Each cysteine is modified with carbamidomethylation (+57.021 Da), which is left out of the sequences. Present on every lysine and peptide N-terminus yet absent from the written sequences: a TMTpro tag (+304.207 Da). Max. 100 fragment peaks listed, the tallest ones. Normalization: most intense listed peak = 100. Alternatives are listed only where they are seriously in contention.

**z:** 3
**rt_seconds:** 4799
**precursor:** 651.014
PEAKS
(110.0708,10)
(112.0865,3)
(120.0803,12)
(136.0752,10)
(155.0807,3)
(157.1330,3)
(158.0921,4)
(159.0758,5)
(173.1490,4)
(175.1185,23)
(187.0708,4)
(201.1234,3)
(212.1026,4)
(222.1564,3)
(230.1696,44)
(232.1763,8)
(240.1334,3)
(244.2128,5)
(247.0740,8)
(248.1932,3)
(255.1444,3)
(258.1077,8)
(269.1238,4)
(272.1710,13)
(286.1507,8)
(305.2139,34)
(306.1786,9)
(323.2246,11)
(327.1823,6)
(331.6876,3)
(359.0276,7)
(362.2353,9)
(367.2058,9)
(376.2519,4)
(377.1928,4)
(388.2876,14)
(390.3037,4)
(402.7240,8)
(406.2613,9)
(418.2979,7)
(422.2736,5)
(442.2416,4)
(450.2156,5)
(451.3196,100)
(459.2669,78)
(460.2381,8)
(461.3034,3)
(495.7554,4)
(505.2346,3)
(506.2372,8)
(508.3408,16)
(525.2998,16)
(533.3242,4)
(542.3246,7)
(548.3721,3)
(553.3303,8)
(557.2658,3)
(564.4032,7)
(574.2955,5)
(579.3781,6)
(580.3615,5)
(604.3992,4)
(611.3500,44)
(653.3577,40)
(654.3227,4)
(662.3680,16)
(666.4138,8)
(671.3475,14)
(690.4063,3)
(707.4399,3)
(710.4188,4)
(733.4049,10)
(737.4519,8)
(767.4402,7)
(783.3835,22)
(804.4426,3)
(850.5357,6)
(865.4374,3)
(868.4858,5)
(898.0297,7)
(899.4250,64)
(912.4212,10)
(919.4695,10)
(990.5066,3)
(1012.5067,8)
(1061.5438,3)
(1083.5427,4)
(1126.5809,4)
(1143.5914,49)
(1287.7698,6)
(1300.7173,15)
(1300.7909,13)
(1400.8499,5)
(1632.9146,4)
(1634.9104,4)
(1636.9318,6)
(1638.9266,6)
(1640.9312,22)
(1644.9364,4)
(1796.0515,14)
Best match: GYQMDLATGVCK
Match probability: 99%
Mods: only the fixed ones | Molecular formula: C72[13C]14H141N17[15N]4O25S2 | Calculated mass: 1950.0200 Da | Intensity explained: 32% | Backbone bonds with an ion: 10 of 11 | Protein match: Very low-density lipoprotein receptor (Vldlr, P98156) | Protein positions: 424-435 | Taxon: Mus musculus
Identified fragments: 136.0752 is imm(Y), 305.2139 is tag ion, 306.1786 is y2^2+, 362.2353 is b1, 451.3196 is y1, 525.2998 is b2, 611.3500 is y2, 653.3577 is b3, 710.4188 is y3, 767.4402 is y4, 868.4858 is y5, 899.4250 is b5, 1012.5067 is b6, 1083.5427 is b7
Probable second peptide in the scan: DLEAADAAALQAGK, charge 3, m/z 651.37; its peaks: 508.3408 is y2, 533.3242 is b2, 579.3781 is y3, 662.3680 is b3, 707.4399 is y4, 733.4049 is b4, 804.4426 is b5, 919.4695 is b6, 990.5066 is b7, 1061.5438 is b8

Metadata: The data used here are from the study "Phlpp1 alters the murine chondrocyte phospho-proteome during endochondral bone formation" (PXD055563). Sample origin: Mus musculus. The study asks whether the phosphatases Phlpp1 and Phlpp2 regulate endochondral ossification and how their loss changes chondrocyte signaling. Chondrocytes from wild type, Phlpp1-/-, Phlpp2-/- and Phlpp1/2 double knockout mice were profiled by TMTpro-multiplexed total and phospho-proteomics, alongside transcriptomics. Conditions of this sample: material: chondrocytes; extract: total protein (unenriched); fraction: 08. Digestion protease: trypsin. Spectrometer: Orbitrap Fusion Lumos.